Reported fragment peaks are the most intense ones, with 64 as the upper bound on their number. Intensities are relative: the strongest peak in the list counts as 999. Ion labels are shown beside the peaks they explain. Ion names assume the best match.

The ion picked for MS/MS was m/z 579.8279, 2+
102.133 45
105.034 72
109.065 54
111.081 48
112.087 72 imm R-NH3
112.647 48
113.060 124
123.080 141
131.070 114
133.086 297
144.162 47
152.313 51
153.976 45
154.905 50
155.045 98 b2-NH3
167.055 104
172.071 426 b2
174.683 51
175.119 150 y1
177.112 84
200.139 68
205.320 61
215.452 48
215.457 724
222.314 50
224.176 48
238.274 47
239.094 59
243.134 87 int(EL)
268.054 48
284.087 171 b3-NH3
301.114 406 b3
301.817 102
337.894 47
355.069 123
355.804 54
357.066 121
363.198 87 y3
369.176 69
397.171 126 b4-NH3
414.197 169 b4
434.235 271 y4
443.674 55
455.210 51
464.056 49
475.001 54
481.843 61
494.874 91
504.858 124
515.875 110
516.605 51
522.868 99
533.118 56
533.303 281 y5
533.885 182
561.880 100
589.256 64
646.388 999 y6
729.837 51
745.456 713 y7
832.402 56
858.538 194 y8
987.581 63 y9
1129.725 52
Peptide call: GNELVLVATSR, probability 0.99
PTMs: none
Formula: C49H87N15O17
Matched intensity: 50%
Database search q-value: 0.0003
Source protein: Sll0319 protein (sll0319, P74789)
Residues: 122-132
Organism: Synechocystis sp.

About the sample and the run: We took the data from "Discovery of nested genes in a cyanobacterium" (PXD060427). Sample source (organism): Synechocystis sp. PCC 6803. The sample: strain: PCC 6803 wild type; material: cells; genotype: wild type carrying rhamnose-inducible FLAG-tagged protein plasmid; medium: CD medium, high-density cultivation; time: 24 h after rhamnose induction; extract: anti-FLAG co-immunoprecipitation eluate. Digestion of the proteins employed trypsin. The experiment used Q Exactive HF as its mass spectrometer. Note that fragments of known charge are reported as if singly charged.